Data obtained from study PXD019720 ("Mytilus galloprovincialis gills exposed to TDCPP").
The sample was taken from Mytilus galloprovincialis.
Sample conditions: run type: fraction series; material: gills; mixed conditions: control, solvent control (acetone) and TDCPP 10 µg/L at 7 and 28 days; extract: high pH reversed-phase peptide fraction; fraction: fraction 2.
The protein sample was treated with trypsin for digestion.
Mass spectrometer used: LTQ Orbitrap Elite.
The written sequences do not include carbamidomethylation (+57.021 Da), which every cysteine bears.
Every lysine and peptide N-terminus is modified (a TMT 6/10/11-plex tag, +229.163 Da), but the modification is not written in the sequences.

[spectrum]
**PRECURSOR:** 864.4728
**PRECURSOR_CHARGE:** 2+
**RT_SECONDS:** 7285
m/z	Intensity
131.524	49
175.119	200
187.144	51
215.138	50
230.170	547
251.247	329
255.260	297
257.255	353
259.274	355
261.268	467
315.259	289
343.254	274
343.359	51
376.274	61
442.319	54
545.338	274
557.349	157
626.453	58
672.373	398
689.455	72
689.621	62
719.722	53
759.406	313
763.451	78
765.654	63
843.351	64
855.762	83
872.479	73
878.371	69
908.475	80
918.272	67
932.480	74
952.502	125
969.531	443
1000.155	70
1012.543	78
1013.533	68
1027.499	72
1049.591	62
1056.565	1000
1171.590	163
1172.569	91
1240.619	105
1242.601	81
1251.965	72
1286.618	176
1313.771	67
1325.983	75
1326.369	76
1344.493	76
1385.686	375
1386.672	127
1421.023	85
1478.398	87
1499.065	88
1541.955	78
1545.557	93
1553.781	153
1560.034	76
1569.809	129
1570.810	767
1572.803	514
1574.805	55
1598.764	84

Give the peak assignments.
175.119 y(1) +R, 545.338 y(5), 872.479 y(8) +PTE, 969.531 y(9) +P, 1056.565 y(10) +S, 1171.590 y(11) +D, 1286.618 y(12) +D, 1385.686 y(13) +V, 343.254 b(1) +I, 442.319 b(2) +V, 557.349 b(3) +D, 672.373 b(4) +D, 759.406 b(5) +S, 1240.619 b(10), 952.502 y(9)-NH3, 315.259 a(1), 230.170 tag ion

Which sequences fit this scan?
IVDDSPPTEGVTLR, very high, 99%